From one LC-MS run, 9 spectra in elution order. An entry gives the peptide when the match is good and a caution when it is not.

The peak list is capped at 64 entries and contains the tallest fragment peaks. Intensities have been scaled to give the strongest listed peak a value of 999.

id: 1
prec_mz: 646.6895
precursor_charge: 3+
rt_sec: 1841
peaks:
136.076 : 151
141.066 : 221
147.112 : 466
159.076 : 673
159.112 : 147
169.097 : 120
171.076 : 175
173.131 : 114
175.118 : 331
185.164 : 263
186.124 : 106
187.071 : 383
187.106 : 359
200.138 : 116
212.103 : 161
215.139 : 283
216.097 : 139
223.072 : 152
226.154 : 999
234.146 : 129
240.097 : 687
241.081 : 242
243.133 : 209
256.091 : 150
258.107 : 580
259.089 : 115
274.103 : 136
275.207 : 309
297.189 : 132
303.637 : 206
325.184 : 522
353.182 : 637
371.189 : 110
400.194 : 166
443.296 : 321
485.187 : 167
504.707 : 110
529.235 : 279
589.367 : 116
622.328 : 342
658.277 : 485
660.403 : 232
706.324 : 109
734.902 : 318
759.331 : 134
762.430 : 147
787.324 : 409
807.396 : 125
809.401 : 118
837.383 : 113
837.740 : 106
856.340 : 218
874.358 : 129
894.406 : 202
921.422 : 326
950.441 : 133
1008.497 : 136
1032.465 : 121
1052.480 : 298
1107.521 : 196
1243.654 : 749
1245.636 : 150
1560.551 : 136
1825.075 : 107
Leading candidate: EQIVPKPEEEVAQK(+58.01)KK [medium]
Peak identities: 147.112 y1 +K; 275.207 y2 +K; 589.367 y4 +QK(+58.01); 660.403 y5 +A; 1243.654 y10; 622.328 y10++; 734.902 y12++ +PK; 258.107 b2 +EQ; 371.189 b3 +I; 443.296 y3-H2O; 240.097 b2-H2O; 241.081 b2-NH3; 353.182 b3-H2O; 485.187 int PEEE

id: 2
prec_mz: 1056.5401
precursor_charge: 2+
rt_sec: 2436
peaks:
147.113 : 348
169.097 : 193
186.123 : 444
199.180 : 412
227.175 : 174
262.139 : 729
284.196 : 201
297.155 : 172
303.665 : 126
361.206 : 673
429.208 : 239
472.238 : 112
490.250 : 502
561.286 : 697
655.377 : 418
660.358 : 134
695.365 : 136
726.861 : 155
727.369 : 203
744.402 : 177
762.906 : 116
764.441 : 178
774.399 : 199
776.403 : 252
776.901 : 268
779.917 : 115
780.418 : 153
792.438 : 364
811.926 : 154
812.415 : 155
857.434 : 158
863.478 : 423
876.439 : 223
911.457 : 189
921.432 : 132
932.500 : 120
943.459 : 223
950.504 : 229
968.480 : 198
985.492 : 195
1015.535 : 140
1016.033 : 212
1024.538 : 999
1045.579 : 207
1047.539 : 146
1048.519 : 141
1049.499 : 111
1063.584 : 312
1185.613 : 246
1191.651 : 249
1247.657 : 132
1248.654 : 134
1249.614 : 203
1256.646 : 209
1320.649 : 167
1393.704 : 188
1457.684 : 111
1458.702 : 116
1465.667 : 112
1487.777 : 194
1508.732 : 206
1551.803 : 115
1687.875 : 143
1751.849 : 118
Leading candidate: IIGAK(+57.02)DHASIQM(+15.99)NVAEVDK [medium]
Peak identities: 147.113 y1 +K; 262.139 y2 +D; 361.206 y3 +V; 490.250 y4 +E; 561.286 y5 +A; 660.358 y6 +V; 774.399 y7 +N; 921.432 y8 +M(+15.99); 1049.499 y9 +Q; 1249.614 y11 +SI; 1320.649 y12 +A; 1457.684 y13 +H; 943.459 y17++; 227.175 b2 +II; 284.196 b3 +G; 655.377 b6 +AK(+57.02)D; 792.438 b7 +H; 863.478 b8 +A; 950.504 b9 +S; 1063.584 b10 +I; 1191.651 b11 +Q; 726.861 b13++ +M(+15.99)N; 1551.803 b14 +V; 776.403 b14++; 811.926 b15++ +A; 1751.849 b16 +E; 876.439 b16++; 472.238 y4-H2O; 857.434 y8-CH4SO; 985.492 y9-CH4SO; 1185.613 y11-CH4SO; 1256.646 y12-CH4SO; 1393.704 y13-CH4SO; 1508.732 y14-CH4SO; 911.457 y17-CH4SO++; 932.500 b9-H2O; 1045.579 b10-H2O; 1687.875 b16-CH4SO; 199.180 a2; 764.441 a7; 1024.538 precursor-CH4SO++; 1047.539 precursor-H2O++; 429.208 int GAK(+57.02)D; 727.369 b13++ isotope; 776.901 b14++ isotope

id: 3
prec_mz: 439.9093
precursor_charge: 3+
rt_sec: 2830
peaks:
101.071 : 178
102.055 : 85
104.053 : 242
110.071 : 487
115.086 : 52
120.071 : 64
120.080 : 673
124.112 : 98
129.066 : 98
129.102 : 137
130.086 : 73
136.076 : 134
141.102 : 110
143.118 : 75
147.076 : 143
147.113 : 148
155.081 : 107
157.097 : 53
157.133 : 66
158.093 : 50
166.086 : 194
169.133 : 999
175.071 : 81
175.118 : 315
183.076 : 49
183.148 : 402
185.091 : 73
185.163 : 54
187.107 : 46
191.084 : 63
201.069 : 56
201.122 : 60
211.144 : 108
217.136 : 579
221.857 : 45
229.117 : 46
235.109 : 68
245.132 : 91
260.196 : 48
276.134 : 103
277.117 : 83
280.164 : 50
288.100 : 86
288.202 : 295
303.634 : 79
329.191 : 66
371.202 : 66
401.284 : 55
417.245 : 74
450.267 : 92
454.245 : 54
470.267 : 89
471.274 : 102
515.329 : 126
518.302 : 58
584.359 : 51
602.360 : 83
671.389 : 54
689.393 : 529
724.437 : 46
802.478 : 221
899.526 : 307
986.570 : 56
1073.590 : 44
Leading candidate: IMSSPLSK(+57.02)ELR [medium]
Peak identities: 175.118 y1 +R; 288.202 y2 +L; 417.245 y3 +E; 602.360 y4 +K(+57.02); 689.393 y5 +S; 802.478 y6 +L; 899.526 y7 +P; 450.267 y7++; 986.570 y8 +S; 1073.590 y9 +S; 245.132 b2 +IM; 158.093 y1-NH3; 671.389 y5-H2O; 217.136 a2; 102.055 immonium E; 104.053 immonium M

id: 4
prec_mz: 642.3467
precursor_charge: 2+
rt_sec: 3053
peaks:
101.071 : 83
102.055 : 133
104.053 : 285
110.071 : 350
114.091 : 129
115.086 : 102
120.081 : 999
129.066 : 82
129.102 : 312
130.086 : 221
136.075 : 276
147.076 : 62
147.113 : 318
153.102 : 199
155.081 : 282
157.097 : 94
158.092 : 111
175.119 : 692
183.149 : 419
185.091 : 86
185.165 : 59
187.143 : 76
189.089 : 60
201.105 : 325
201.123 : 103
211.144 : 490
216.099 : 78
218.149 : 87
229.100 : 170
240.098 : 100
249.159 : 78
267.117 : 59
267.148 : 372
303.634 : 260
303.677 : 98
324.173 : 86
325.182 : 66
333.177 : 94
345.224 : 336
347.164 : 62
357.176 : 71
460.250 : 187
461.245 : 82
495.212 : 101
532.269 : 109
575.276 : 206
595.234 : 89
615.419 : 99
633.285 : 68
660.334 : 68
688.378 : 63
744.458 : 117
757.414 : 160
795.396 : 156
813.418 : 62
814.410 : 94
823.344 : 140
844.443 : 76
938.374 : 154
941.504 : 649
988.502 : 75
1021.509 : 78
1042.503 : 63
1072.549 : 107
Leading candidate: LPMPSPERLDK isolated at M+1 [high]
Peak identities: 147.113 y1 +K; 757.414 y6; 844.443 y7 +S; 941.504 y8 +P; 1072.549 y9 +M; 211.144 b2 +LP; 129.102 y1-H2O; 130.086 y1-NH3; 324.173 b3-H2O; 183.149 a2; 102.055 immonium E; 104.053 immonium M

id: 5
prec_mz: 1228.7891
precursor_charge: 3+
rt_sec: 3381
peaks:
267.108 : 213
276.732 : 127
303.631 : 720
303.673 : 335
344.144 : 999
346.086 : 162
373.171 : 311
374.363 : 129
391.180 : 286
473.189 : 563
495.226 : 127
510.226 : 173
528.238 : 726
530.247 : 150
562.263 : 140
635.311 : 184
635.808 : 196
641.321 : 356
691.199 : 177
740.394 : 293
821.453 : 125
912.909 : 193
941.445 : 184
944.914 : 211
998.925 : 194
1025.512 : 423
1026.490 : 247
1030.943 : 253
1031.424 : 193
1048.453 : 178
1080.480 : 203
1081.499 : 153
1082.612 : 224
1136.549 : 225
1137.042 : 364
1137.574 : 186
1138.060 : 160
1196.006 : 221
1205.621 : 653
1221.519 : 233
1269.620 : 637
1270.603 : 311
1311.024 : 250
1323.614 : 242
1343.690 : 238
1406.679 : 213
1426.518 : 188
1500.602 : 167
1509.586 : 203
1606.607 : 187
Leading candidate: DLDEMDDDDDDDDVGDHDDDHPGM(+15.99)EVVLHEDK isolated at M+1 [medium] or DLDEMDDDDDDDDVGDHDDDHP(+15.99)GMEVVLHEDK isolated at M+1 [very low]
The fragments leave the site open.
Peak identities, assuming the first: 391.180 y3 +EDK; 528.238 y4 +H; 641.321 y5 +L; 740.394 y6 +V; 1269.620 y11; 635.311 y11++; 1406.679 y12 +H; 944.914 y16++; 1030.943 y18++ +GD; 1080.480 y19++ +V; 344.144 b3 +DLD; 473.189 b4 +E; 373.171 y3-H2O; 510.226 y4-H2O; 821.453 y7-H2O; 1205.621 y11-CH4SO; 912.909 y16-CH4SO++; 267.108 int HE; 346.086 int DDD; 635.808 y11++ isotope

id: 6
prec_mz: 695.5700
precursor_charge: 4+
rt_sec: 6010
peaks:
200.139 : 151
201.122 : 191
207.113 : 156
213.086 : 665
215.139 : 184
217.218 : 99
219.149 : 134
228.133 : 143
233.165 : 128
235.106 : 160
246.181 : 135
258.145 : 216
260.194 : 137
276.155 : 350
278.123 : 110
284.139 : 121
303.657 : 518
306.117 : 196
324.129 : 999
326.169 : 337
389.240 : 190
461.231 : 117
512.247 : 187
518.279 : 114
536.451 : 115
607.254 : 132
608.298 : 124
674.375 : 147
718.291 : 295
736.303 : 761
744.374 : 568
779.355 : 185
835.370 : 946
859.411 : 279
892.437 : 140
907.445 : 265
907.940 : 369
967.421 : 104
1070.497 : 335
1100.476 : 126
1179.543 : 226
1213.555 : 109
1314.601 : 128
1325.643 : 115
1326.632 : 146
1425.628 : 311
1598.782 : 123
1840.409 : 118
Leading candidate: (+57.02)-EHPWEVMPDLYFYRDPEEIEK [low] or EH(+57.02)PWEVMPDLYFYRDPEEIEK [very low]
The fragments leave the site open.
Peak identities, assuming the first: 276.155 y2 +EK; 389.240 y3 +I; 518.279 y4 +E; 744.374 y6 +PE; 859.411 y7 +D; 1325.643 y10 +FYR; 907.445 y14++; 324.129 b2 +(+57.02)-EH; 607.254 b4 +PW; 736.303 b5 +E; 835.370 b6 +V; 258.145 y2-H2O; 306.117 b2-H2O; 718.291 b5-H2O; 213.086 int PD; 284.139 int PW; 326.169 int PDL; 512.247 int PWEV; 907.940 y14++ isotope

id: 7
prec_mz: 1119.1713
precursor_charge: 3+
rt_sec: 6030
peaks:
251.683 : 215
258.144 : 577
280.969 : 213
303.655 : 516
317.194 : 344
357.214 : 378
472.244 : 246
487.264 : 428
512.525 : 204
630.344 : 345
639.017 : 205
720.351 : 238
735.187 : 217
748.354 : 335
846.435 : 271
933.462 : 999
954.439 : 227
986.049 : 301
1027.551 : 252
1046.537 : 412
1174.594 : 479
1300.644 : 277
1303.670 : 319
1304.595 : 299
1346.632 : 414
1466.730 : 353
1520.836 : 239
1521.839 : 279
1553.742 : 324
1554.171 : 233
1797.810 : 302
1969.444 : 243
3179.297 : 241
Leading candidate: AK(+58.01)VDEFPLC(+57.02)GHM(+15.99)VSDEYEQLSSEALEAAR [low]
Peak identities: 317.194 y3 +AAR; 846.435 y8; 933.462 y9 +S; 1046.537 y10 +L; 1174.594 y11 +Q; 1303.670 y12 +E; 1466.730 y13 +Y; 1797.810 y16 +SDE; 1304.595 y23++; 258.144 b2 +AK(+58.01); 357.214 b3 +V; 472.244 b4 +D; 748.354 b6 +EF

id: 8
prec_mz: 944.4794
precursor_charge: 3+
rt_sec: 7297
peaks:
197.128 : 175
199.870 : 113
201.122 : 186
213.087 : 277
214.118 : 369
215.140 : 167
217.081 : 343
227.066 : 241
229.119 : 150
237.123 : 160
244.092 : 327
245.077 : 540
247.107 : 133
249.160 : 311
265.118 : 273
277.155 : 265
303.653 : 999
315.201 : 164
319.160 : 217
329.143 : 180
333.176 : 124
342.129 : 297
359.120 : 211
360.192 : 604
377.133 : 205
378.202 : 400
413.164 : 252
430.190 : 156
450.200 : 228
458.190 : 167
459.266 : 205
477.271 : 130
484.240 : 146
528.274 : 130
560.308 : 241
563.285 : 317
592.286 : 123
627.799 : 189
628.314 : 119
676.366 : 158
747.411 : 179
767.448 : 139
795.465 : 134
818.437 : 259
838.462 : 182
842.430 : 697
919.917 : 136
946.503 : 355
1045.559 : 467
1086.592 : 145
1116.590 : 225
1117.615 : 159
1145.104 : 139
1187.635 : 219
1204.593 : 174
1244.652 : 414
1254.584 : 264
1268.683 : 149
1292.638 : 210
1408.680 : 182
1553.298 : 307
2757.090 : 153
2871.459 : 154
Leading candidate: DLNK(+57.02)SINPDEAVAYGAAVQAAILMGDK [medium]
Peak identities: 319.160 y3 +GDK; 450.200 y4 +M; 563.285 y5 +L; 676.366 y6 +I; 747.411 y7 +A; 818.437 y8 +A; 946.503 y9 +Q; 1045.559 y10 +V; 1116.590 y11 +A; 1187.635 y12 +A; 1244.652 y13 +G; 229.119 b2 +DL; 528.274 b4 +NK(+57.02); 842.430 b7 +SIN; 592.286 b10++ +PDE; 1254.584 b11 +A; 627.799 b11++; 201.122 a2; 342.129 int PDE; 413.164 int PDEA

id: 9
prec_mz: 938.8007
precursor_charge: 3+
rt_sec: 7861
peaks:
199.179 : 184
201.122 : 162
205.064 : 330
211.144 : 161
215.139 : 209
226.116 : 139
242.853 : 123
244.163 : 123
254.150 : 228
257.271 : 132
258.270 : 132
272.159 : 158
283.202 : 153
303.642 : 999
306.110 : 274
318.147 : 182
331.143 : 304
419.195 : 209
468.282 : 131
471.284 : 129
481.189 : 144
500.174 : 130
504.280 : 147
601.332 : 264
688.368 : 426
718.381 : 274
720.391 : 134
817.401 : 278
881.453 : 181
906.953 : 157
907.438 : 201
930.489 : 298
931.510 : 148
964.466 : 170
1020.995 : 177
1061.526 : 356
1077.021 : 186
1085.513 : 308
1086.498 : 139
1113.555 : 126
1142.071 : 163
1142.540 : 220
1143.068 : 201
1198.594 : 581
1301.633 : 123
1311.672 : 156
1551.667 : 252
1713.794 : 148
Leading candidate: unknown

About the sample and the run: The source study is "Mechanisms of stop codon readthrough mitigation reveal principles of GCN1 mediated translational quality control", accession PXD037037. The study's record names Caenorhabditis elegans and Homo sapiens. Protein cleavage by trypsin. Instrument and fragmentation method: Q Exactive HF, HCD.